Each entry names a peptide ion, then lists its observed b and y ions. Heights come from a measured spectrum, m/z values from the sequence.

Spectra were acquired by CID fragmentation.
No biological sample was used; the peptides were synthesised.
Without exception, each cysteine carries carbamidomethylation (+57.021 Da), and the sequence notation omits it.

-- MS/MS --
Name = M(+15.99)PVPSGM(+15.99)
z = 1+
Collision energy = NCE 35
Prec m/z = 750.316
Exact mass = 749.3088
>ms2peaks
310.1067|2 y3
344.1638|12 b3
407.1595|100 y4
441.2166|3 b4
506.2279|19 y5
528.2487|5 b5
585.2701|18 b6
603.2807|2 y6

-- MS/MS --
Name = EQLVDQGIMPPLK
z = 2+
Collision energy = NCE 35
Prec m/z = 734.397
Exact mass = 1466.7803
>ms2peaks
258.1085|2 b2
357.2496|4 y3
371.1925|4 b3
454.3024|100 y4
470.2609|3 b4
549.3048|2 y10++
585.3429|31 y5
605.8469|5 y11++
669.8762|2 y12++
698.4269|7 y6
713.3464|6 b6
755.4484|20 y7
770.3679|4 b7
883.5070|21 y8
998.5339|51 y9
1014.4924|41 b9
1097.6023|17 y10
1210.6864|12 y11
1321.6820|6 b12

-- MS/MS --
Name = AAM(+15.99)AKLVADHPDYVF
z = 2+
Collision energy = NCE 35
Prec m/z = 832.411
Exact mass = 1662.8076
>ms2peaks
290.1169|3 b3
361.1540|5 b4
489.2490|3 b5
512.7659|3 b10++
602.3331|9 b6
618.8057|29 b12++
640.2977|22 y5
687.8563|1 y12++
700.3373|56 b13++
701.4014|20 b7
749.8716|100 b14++
761.3740|5 y13++
772.4386|9 b8
777.3566|14 y6
796.8925|1 y14++
887.4655|16 b9
892.3835|10 y7
963.4207|25 y8
1024.5244|40 b10
1062.4891|16 y9
1175.5731|18 y10
1236.6041|5 b12
1303.6681|3 y11
1374.7052|3 y12
1399.6675|1 b13

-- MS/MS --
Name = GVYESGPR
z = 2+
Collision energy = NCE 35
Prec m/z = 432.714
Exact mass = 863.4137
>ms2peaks
157.0972|16 b2
272.1717|6 y2
320.1605|13 b3
329.1932|26 y3
354.6692|100 y6++
404.2034|2 y7++
416.2252|36 y4
449.2031|12 b4
536.2351|16 b5
545.2678|29 y5
593.2566|4 b6
690.3093|4 b7
708.3311|86 y6

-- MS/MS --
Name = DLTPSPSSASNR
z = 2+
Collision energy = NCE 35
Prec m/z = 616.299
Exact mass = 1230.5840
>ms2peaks
229.1183|6 b2
330.1660|20 b3
359.6776|4 y7++
376.1939|2 y3
447.2310|2 y4
451.7200|100 y9++
502.2438|38 y10++
514.2507|4 b5
718.3478|13 y7
785.3676|2 b8
805.3799|2 y8
856.4047|1 b9
902.4326|55 y9
1003.4803|3 y10

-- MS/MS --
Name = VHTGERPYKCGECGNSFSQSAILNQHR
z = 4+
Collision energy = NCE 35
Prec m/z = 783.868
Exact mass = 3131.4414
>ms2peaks
237.1346|6 b2
284.4997|1 y7+++
312.1779|3 y2
334.1854|3 y5++
338.1823|3 b3
340.6774|1 b6++
385.2073|1 y10+++
389.2037|2 b7++
390.7274|3 y6++
395.2037|1 b4
410.2012|1 b10+++
426.2459|2 y7++
429.2084|1 b11+++
434.2301|1 y11+++
440.2365|5 y3
469.7620|4 y8++
470.7354|2 b8++
501.2551|3 y13+++
520.2622|1 y14+++
524.2463|2 b5
525.5662|4 b13+++
533.7913|3 y9++
534.7829|3 b9++
544.5733|2 b14+++
554.2794|26 y4
573.6058|1 y15+++
577.3073|2 y10++
582.5876|2 b15+++
611.5983|2 b16+++
614.7982|2 b10++
616.6199|3 y16+++
635.6271|3 y17+++
643.3090|3 b11++
650.8415|6 y11++
660.6211|4 b17+++
667.3634|32 y5
680.3475|4 b6
688.9706|7 y18+++
689.6318|8 b18+++
694.3575|5 y12++
707.8303|4 b12++
731.6690|8 y19+++
732.3179|8 b19+++
751.3790|16 y13++
761.3286|25 b20+++
818.3743|3 y21+++
822.7023|8 b22+++
851.4846|16 y7
859.9050|3 y15++
860.3970|9 b23+++
870.4081|5 y22+++
873.3777|5 b15++
898.4114|3 b24+++
913.4222|4 y23+++
916.8938|4 b16++
924.4263|15 y16++
932.4294|22 y24+++
938.5167|17 y8
940.4636|7 b8
941.0975|7 b25+++
952.9370|7 y17++
966.1119|100 y25+++
986.7839|5 b26+++
990.4280|8 b17++
1011.7983|5 y26+++
1032.9524|5 y18++
1033.9440|5 b18++
1066.5752|5 y9
1068.5585|4 b9
1096.9999|1 y19++
1097.9733|7 b19++
1141.4893|1 b20++
1153.6073|5 y10
1177.0078|18 b21++
1178.5315|10 y20++
1233.5499|7 b22++
1290.0919|2 b23++
1411.1427|2 b25++

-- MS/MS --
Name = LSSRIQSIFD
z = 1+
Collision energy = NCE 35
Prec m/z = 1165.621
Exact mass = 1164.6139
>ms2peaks
444.2565|6 b4
557.3406|7 b5
609.2878|3 y5
685.3992|10 b6
722.3719|2 y6
772.4312|5 b7
878.4730|3 y7
885.5153|21 b8
965.5051|8 y8
1032.5836|100 b9
1052.5371|10 y9

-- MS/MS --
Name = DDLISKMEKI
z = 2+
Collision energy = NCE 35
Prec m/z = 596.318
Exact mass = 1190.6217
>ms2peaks
231.0612|9 b2
260.1969|9 y2
344.1452|54 b3
368.2071|1 y6++
389.2395|8 y3
424.7491|9 y7++
457.2293|15 b4
466.7233|2 b8++
481.2912|63 y8++
520.2800|15 y4
530.7708|27 b9++
538.8046|40 y9++
544.2613|12 b5
648.3749|15 y5
672.3563|7 b6
735.4069|100 y6
803.3968|10 b7
848.4910|45 y7
932.4393|35 b8
961.5751|5 y8
1060.5343|11 b9

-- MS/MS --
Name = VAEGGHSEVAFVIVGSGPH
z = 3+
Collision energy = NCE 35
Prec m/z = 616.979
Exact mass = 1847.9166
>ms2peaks
253.1295|4 y2
310.1510|16 y3
333.6821|1 y7++
383.2163|2 y8++
384.1696|1 b8++
397.1830|14 y4
414.1983|1 b5
433.7038|1 b9++
454.2045|55 y5
456.7505|4 y9++
469.2223|5 b10++
541.8033|4 y11++
542.7565|19 b11++
551.2573|3 b6
553.2729|25 y6
592.2908|30 b12++
606.3246|5 y12++
648.8328|46 b13++
649.8406|38 y13++
666.3569|16 y7
698.3670|100 b14++
718.3701|4 y14++
726.8777|39 b15++
746.8808|4 y15++
765.4254|5 y8
767.3318|2 b8
770.3937|60 b16++
775.3915|2 y16++
798.9045|4 b17++
839.9128|3 y17++
847.4308|13 b18++
866.4003|2 b9
875.4314|3 y18++
912.4938|1 y9
937.4374|3 b10
1084.5059|5 b11
1183.5742|4 b12

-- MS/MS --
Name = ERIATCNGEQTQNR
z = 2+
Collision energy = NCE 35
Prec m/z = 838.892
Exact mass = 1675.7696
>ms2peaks
286.1510|4 b2
399.2350|2 b3
417.2205|4 y3
470.2722|5 b4
518.2681|9 y4
553.7358|5 y9++
571.3198|5 b5
646.3267|25 y5
731.3505|5 b6
774.3708|100 y13++
832.3907|9 y7
902.4149|5 b8
946.4337|11 y8
1031.4575|26 b9
1106.4644|11 y9
1159.5160|9 b10
1207.5121|11 y10
1260.5637|7 b11
1278.5492|14 y11
1388.6223|7 b12
1391.6332|11 y12
1502.6653|12 b13

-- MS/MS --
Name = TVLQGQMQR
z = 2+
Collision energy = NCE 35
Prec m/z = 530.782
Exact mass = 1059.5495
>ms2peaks
175.1190|7 y1
201.1234|16 b2
303.1775|6 y2
314.2074|9 b3
374.1819|4 y6++
430.7240|100 y7++
434.2180|10 y3
442.2660|13 b4
480.2582|19 y8++
499.2875|9 b5
562.2766|4 y4
619.2980|45 y5
627.3461|4 b6
747.3566|28 y6
758.3865|5 b7
860.4407|39 y7
886.4451|7 b8

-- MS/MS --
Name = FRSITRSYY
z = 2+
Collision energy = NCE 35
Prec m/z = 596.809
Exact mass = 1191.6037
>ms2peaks
182.0812|9 y1
303.1739|2 b5++
304.1768|21 b2
345.1445|9 y2
381.2245|45 b6++
391.2088|7 b3
401.7083|2 y6++
424.7405|32 b7++
432.1765|4 y3
445.2243|2 y7++
504.2929|11 b4
506.2722|75 b8++
523.2749|13 y8++
588.2776|72 y4
605.3406|7 b5
689.3253|21 y5
761.4417|2 b6
802.4094|23 y6
889.4414|100 y7
1011.5370|3 b8